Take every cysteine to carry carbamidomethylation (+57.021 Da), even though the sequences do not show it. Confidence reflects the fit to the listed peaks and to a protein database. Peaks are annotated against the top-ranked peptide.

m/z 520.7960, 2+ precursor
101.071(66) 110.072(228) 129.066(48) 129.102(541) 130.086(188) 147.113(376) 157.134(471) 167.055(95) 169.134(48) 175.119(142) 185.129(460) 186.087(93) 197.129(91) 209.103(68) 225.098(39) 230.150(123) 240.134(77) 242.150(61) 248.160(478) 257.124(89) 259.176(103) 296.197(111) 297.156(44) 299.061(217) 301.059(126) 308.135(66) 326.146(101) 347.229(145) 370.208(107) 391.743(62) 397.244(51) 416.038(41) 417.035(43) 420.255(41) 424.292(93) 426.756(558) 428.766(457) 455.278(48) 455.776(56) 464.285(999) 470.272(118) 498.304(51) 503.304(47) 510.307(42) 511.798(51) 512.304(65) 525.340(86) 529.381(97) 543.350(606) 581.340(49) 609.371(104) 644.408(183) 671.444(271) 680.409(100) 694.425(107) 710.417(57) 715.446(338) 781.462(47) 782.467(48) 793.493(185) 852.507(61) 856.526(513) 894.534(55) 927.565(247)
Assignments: {"y7++": 426.756, "y6": 715.446, "H immonium": 110.072, "y5": 644.408, "y1": 175.119, "y8++": 470.272, "b3": 326.146, "y4": 529.381, "b3-H2O": 308.135, "y7": 852.507}
Leading candidate: TSHADLIKR
P(correct): 99%
Other possibilities: none close
Modified residues: none
Formula: C44H77N15O14
Share of listed intensity explained: 18%
Bonds covered: 6 of 8
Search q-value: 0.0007
From protein: ATP synthase subunit alpha 1 (atpA1, Q2STE7)
Order taken from the database: L6-K8

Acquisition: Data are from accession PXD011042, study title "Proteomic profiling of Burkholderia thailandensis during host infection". Organisms in this study: Homo sapiens and Burkholderia thailandensis. Experimental condition: extract: total lysate (input); fraction: gel band 9. Proteins were subjected to digestion with trypsin. Spectra from Q Exactive.